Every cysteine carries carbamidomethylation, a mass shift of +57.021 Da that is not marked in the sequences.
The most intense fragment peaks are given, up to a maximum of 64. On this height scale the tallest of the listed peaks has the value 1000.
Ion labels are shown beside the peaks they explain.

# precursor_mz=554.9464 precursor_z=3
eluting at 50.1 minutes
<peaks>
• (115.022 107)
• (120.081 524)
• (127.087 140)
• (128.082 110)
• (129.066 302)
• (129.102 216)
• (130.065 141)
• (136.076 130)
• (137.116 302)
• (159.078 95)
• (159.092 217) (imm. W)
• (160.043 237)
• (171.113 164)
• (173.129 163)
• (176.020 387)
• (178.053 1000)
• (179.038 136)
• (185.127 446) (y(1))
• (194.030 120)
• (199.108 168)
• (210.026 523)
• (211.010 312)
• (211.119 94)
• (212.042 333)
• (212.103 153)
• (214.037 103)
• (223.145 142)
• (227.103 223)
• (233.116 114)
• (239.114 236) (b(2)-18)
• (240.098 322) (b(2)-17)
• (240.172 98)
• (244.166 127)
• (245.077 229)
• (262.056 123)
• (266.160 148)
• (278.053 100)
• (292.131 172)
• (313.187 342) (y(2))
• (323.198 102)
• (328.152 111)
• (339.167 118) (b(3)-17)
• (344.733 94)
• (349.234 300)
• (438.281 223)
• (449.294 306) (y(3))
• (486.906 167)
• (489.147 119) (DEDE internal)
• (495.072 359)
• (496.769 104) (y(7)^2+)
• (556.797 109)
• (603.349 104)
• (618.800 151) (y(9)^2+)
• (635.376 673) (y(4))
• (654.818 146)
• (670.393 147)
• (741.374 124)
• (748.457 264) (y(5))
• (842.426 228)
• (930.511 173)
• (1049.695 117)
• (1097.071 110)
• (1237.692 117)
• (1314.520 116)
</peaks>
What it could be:
* QQVADEDEIWK(+8.01)QR(+10.01)	confident
Precursor mass error: +2.7 ppm | Cleavages seen: 7 of 12 | From protein: Protein PRRC2C (PRRC2C, Q9Y520) | Location: 436-448 | Measured neutral mass: 1661.817 Da | Order not shown by the fragments: Q1-A4, D5-E6, D7-E8

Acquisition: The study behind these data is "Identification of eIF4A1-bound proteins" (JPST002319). Sample organism: Homo sapiens. The sample: strain: HEK293; material: cells; extract: streptavidin pulldown; silac mix: light naive cells vs heavy SBP-tagged eIF4A1-expressing cells. The digesting enzyme was trypsin. Recorded on Q Exactive.